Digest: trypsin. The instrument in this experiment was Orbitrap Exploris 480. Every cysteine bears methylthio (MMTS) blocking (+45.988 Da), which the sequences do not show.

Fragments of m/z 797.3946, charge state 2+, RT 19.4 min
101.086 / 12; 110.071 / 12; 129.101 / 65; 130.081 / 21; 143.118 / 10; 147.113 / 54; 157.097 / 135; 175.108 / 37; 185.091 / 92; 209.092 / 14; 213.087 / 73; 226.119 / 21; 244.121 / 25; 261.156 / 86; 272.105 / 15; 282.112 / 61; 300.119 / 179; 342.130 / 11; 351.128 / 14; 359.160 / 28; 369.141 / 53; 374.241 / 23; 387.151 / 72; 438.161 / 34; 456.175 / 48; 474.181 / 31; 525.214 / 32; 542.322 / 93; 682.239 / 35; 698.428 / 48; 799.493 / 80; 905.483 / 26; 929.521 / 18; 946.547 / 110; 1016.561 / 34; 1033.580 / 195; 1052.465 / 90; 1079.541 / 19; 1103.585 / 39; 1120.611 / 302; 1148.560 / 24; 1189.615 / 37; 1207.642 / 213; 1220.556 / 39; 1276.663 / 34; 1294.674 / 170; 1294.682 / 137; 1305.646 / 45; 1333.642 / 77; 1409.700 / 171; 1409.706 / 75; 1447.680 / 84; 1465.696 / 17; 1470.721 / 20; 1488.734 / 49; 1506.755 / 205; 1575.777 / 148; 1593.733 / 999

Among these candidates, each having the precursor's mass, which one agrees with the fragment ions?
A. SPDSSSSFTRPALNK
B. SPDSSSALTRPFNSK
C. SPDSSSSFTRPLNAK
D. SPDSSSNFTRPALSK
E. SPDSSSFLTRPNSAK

The answer is A, SPDSSSSFTRPALNK.

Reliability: almost certain
Annotation: 129.101 = y1-H2O+ | 147.113 = y1+ | 157.097 = a2+ | 185.091 = b2+ | 213.087 = int(PD) | 261.156 = y2+ | 300.119 = b3+ | 369.141 = b4-H2O+ | 374.241 = y3+ | 387.151 = b4+ | 456.175 = b5-H2O+ | 474.181 = b5+ | 698.428 = y6+ | 929.521 = y8-NH3+ | 946.547 = y8+ | 1016.561 = y9-NH3+ | 1033.580 = y9+ | 1052.465 = b10+ | 1103.585 = y10-NH3+ | 1120.611 = y10+ | 1207.642 = y11+ | 1220.556 = b12+ | 1276.663 = y12-H2O+ | 1294.674 = y12+ | 1305.646 = a13+ | 1333.642 = b13+ | 1409.700 = y13+ | 1447.680 = b14+ | 1488.734 = y14-H2O+ | 1506.755 = y14+